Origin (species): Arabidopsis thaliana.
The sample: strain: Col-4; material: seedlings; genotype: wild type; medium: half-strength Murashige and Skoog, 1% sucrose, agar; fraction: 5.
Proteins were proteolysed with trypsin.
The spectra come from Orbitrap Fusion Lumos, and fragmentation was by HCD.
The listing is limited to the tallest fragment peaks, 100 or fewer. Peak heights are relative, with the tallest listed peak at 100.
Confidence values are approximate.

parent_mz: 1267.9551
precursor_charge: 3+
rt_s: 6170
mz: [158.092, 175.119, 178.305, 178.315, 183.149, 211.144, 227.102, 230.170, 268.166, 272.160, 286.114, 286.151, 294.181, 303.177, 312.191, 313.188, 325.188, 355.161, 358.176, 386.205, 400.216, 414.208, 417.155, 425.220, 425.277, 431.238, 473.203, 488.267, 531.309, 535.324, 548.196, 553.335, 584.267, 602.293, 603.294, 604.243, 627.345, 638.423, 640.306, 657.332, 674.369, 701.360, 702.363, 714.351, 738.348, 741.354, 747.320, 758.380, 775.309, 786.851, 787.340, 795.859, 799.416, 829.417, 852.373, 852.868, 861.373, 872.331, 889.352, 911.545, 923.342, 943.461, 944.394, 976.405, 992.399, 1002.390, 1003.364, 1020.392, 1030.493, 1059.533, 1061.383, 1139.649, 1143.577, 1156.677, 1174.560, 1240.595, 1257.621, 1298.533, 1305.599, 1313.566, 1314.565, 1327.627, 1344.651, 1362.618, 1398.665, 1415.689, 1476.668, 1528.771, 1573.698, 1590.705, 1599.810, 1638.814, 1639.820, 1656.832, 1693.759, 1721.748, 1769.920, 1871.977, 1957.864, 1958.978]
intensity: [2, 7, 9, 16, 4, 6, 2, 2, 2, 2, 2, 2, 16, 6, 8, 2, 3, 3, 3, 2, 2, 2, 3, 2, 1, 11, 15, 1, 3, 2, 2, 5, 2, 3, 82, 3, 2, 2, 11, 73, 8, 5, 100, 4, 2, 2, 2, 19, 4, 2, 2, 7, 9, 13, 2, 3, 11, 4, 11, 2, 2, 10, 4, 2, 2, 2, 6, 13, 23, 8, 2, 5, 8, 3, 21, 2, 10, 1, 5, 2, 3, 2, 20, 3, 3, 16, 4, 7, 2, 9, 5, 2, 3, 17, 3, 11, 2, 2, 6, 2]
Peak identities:
- 175.119: y1 +R
- 303.177: y2 +Q
- 657.332: y5 +PEQ
- 758.380: y6 +T
- 829.417: y7 +A
- 943.461: y8 +N
- 1030.493: y9 +S
- 1143.577: y10 +L
- 1257.621: y11 +N
- 1344.651: y12 +S
- 1415.689: y13 +A
- 1528.771: y14 +L
- 1599.810: y15 +A
- 1656.832: y16 +G
- 1769.920: y17 +I
- 488.267: b4
- 603.294: b5 +D
- 702.363: b6 +V
- 799.416: b7 +P
- 1059.533: b9 +PY
- 1174.560: b10 +D
- 1305.599: b11 +M
- 1362.618: b12 +G
- 1476.668: b13 +N
- 1590.705: b14 +N
- 1721.748: b15 +M
- 158.092: y1-NH3
- 286.151: y2-NH3
- 414.208: y3-NH3
- 640.306: y5-NH3
- 741.354: y6-NH3
- 1240.595: y11-NH3
- 1327.627: y12-NH3
- 1398.665: y13-NH3
- 1638.814: y16-H2O
- 674.369: a6
- 1693.759: a15
- 183.149: int PL-CO
- 211.144: int PL
- 227.102: int PE
- 272.160: int TIG
- 286.114: int GNN
- 294.181: int VPP
- 312.191: int PLT
- 313.188: int GALA
- 355.161: int PEQ
- 358.176: int PPY
- 386.205: int LASN
- 417.155: int MGNN
- 425.277: int PLTI
- 473.203: int PPYD
- 553.335: int PLTIGA
- 604.243: int PPYDM
- 230.170: whole tag
- 1639.820: y16-H2O isotope
Assignment: (tmt)-GGSGDVPPYDMGNNMPLTIGALASNLSNATPEQQR - almost certain
Theoretical neutral mass: 3800.8301 Da; Bond coverage: 26 of 34; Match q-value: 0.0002; Observed mass: 3800.843 Da; Residues the ladder does not order: G1-G4, P8-Y9, P16-T18, P31-Q33